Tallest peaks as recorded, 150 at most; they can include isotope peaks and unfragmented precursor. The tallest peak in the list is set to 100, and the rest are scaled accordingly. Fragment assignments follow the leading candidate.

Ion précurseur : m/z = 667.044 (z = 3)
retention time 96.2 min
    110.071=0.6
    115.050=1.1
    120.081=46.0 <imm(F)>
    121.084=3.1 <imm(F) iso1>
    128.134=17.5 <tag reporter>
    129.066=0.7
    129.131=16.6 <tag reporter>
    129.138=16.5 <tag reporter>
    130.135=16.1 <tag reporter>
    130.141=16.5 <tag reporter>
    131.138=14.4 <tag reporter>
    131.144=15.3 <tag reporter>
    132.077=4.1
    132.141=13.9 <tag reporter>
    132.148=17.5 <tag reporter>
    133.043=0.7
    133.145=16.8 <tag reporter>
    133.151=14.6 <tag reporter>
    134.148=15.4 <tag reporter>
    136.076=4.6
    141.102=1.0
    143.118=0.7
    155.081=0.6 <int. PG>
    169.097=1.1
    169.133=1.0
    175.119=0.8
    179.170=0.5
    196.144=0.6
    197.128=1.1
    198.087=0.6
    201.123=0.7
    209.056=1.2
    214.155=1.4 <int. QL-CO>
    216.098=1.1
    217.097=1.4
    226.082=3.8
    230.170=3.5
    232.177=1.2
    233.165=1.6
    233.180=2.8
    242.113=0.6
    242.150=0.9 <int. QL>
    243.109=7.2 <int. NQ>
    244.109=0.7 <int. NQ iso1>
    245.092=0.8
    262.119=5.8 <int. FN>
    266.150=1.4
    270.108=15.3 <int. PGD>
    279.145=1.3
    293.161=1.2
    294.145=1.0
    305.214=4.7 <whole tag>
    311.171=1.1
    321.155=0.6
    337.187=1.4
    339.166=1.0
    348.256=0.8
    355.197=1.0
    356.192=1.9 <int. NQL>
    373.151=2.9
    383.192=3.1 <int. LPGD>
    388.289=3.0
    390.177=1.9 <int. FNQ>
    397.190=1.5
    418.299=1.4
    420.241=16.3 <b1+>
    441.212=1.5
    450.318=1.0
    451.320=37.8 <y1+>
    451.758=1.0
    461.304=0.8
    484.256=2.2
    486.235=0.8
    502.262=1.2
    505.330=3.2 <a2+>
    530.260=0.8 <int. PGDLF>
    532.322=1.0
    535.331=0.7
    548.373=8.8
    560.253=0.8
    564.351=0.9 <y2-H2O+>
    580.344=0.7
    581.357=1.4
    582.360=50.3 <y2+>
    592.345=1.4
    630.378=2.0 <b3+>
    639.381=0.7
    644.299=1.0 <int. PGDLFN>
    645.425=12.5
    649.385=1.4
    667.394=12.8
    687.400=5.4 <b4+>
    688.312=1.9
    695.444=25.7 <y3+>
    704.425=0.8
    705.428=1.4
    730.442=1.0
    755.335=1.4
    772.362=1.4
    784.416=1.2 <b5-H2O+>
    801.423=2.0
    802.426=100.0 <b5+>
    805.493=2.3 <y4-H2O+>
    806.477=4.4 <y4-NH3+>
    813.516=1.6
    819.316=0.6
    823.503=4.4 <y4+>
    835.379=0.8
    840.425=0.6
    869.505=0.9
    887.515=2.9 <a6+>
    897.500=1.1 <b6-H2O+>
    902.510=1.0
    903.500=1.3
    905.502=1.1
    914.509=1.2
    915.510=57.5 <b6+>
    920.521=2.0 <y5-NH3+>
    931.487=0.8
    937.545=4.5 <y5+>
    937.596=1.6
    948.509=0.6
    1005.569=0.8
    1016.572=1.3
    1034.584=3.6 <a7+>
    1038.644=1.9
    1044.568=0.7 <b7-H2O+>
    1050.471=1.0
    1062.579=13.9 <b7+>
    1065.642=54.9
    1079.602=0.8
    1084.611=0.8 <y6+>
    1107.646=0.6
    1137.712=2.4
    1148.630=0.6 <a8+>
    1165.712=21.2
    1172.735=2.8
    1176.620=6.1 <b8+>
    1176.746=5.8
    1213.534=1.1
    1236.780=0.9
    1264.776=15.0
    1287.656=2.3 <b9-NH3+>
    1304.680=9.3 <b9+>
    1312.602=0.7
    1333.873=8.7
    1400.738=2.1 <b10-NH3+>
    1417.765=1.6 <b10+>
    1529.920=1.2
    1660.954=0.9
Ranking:
  [+304.2071]-DLPGDLFNQLMK[+304.2071]	very high
PTMs: a TMTpro tag on the N-terminus and a TMTpro tag on K12; Elemental formula: C78[13C]14H149N17[15N]4O25S; Explained intensity: 72%; Bond coverage: 10 of 11; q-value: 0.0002; Neutral mass: 1998.110 Da; Order taken from the database: L2-P3

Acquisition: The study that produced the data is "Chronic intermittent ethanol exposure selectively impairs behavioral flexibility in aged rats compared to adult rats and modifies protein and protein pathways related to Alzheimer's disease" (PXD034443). Species: Rattus norvegicus. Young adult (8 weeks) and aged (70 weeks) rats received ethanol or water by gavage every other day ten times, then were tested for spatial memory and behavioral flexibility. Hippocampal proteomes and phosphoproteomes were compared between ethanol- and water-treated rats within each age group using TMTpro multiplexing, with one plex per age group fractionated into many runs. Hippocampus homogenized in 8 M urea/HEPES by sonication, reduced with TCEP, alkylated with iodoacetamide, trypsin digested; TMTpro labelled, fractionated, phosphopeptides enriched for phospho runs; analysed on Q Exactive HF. Sample details: material: hippocampus; time: aged (70 weeks old at start); tmt mix: ethanol gavage and water gavage rats; fraction: 11. Protein cleavage by trypsin. Tandem mass spectra were obtained on Q Exactive HF.